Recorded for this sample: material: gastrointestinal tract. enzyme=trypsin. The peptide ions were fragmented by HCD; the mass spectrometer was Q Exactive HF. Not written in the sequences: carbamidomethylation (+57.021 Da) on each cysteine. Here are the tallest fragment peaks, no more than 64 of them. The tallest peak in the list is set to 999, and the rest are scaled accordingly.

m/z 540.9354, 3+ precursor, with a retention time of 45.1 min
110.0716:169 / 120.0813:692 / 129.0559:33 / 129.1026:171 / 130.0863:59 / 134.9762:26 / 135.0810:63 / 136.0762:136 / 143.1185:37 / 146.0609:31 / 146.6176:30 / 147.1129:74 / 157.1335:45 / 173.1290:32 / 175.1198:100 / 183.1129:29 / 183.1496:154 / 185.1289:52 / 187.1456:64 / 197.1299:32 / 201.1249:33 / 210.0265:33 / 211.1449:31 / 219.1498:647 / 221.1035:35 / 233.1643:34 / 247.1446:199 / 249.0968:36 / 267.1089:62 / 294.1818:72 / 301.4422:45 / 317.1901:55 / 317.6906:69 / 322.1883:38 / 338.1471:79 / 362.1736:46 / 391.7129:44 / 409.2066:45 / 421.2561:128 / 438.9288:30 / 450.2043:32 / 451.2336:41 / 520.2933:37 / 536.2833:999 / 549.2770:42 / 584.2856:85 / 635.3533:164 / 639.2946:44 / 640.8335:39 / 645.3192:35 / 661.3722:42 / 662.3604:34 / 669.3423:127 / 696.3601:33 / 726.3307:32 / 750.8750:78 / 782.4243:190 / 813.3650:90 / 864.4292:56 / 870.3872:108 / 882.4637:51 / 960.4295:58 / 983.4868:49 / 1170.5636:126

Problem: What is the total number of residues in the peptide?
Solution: A total of 14 residues.

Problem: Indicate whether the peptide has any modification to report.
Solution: No, nothing to report.

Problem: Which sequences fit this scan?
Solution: IAEHPIFSSTEDFK
Estimated confidence: very high

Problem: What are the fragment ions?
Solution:
imm(F): 120.08
y1-H2O: 129.10
imm(H): 110.07
y10: 1170.56
y7: 813.37
int(AEH): 338.15
y1: 147.11
y2: 294.18
y1-NH3: 130.09
y8: 960.43
b2: 185.13
a2: 157.13
y3: 409.21
y5: 639.29
b6: 661.37
b4: 451.23
y11-H2O^2: 645.32
y6: 726.33

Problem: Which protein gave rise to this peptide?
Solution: Sorting nexin 7 (snx7, A0A0R4IBS8), residues 176 to 189.

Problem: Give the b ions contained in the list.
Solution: b2, b4 and b6.

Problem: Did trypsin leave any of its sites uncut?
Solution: No.